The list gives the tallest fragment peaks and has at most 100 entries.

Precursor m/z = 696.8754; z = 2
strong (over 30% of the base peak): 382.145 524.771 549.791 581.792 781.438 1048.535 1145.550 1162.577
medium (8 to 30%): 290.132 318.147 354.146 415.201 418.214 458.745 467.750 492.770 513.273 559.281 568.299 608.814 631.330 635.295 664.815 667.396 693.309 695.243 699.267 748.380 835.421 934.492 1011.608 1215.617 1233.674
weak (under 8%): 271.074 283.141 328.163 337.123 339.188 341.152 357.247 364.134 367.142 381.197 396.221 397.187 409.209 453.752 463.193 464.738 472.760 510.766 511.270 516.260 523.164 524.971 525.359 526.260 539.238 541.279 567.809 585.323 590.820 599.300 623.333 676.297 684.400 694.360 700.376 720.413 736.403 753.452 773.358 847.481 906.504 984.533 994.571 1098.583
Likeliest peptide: M[+15.9949]AYPRISVNNVL
Certainty: near certain, 99%
Elemental formula: C61H101N17O18S | Bonds covered: 8 of 11 | Protein match: Cathepsin D (Cadr_000030493, A0A5N4BY99) | Precursor neutral mass: 1391.736 Da | Order not shown by the fragments: M1-Y3, P4-R5
Peak annotations: b_3-CH4SO (318.147); int VNN (328.163); a_3 (354.146); b_3-H2O (364.134); b_3 (382.145); b_7-H2O++ (409.209); b_4-CH4SO (415.201); b_7++ (418.214); b_8-H2O++ (458.745); b_8++ (467.750); b_9-NH3++ (516.260); b_9++ (524.771); b_10++ (581.792); b_11++ (631.330); b_5 (635.295); int PRISVN (667.396); b_6 (748.380); b_7 (835.421); a_8 (906.504); b_8 (934.492); b_9-CH4SO (984.533); y_9-NH3 (994.571); y_9 (1011.608); b_9 (1048.535); b_10-CH4SO (1098.583); b_10-NH3 (1145.550); b_10 (1162.577)

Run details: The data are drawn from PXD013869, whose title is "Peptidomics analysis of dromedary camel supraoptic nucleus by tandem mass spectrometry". The sample derives from Camelus dromedarius. The sample: run type: fraction series; material: supraoptic nucleus; setting: summer; extract: aqueous 2,5-dihydroxybenzoic acid extract, C18 HPLC fraction. Digestion protocol: none (no protease). Instrument: impact HD.